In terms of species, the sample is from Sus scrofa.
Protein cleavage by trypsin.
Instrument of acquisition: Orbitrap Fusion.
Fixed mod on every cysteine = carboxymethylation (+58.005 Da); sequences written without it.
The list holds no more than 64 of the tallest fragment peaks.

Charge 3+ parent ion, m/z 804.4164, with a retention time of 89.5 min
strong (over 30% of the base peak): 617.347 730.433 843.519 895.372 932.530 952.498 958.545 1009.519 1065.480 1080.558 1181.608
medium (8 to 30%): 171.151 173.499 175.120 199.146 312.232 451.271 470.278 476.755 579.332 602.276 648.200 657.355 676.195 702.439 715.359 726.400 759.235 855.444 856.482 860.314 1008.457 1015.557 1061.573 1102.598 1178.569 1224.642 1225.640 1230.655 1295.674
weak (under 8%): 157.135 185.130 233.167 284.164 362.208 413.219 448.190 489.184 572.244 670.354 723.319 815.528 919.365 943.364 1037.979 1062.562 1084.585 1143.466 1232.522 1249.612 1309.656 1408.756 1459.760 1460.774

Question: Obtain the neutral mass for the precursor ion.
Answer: 2410.227 Da = 3 × (m/z − 1.00728).

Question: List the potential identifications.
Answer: RDVVFLIDGSQTAGPEFQYIR - 0.99

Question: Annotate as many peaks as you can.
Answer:
1009.519,y8
730.433,b6
952.498,y7
1080.558,y9
843.519,b7
958.545,b8
1181.608,y10
617.347,b5
726.400,y5
199.146,internal-VV
1102.598,b10
476.755,y7++
470.278,b4
175.120,y1
579.332,y4
451.271,y3
171.151,internal-VV-CO
1061.573,y19-H2O++
1015.557,b9
657.355,b12-H2O++
702.439,a6
1230.655,b11
855.444,y6
1309.656,y11
1460.774,b14 isotope
1084.585,b10-H2O
1459.760,b14

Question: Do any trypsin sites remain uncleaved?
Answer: The missed-cleavage count is 1, with no cut after R1.

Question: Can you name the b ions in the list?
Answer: b4, b5, b6, b7, b8, b9, b10, b11 and b14.

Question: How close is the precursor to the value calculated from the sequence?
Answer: We calculate m/z 804.4166, so the error is -0.3 ppm.